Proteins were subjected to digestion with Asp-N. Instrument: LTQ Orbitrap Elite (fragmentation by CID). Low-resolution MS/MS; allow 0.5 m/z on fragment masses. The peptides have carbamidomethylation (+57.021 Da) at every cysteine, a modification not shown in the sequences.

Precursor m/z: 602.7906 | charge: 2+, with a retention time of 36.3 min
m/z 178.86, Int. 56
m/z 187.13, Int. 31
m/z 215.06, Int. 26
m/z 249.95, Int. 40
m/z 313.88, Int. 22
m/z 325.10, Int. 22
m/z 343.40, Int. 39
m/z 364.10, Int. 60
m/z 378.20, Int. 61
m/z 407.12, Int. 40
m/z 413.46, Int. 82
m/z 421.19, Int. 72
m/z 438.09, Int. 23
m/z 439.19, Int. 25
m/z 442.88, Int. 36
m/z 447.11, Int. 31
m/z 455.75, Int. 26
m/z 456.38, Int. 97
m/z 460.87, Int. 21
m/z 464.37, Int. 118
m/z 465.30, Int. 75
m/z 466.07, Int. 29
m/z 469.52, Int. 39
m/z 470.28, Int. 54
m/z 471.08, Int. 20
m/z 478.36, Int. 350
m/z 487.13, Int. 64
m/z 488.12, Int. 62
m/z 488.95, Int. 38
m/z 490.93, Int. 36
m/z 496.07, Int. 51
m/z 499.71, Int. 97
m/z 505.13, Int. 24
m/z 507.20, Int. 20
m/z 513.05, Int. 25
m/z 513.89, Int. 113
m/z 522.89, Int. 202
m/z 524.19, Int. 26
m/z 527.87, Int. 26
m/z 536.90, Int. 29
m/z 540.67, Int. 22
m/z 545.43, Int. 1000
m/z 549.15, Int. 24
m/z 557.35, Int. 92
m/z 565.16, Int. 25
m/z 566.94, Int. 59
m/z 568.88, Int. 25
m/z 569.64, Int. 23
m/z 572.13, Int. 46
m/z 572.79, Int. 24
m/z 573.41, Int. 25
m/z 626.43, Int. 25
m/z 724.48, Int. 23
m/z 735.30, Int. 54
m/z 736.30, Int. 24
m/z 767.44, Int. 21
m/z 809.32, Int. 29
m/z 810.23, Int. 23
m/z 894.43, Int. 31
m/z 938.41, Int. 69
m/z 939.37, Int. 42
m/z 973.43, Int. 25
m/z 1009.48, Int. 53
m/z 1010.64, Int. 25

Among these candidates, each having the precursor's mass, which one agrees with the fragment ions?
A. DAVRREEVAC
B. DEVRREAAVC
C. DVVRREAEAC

C; DVVRREAEAC.

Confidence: 0.99
Annotation: 187.13 = a_2; 215.06 = b_2; 249.95 = y_2; 470.28 = b_4; 478.36 = b_8²⁺; 513.89 = b_9²⁺; 545.43 = y_9²⁺; 626.43 = b_5; 735.30 = y_6; 736.30 = y_6 iso1; 809.32 = b_7-NH3; 938.41 = b_8-NH3; 939.37 = b_8-NH3 iso1; 973.43 = y_8-NH3; 1009.48 = b_9-NH3; 1010.64 = b_9-NH3 iso1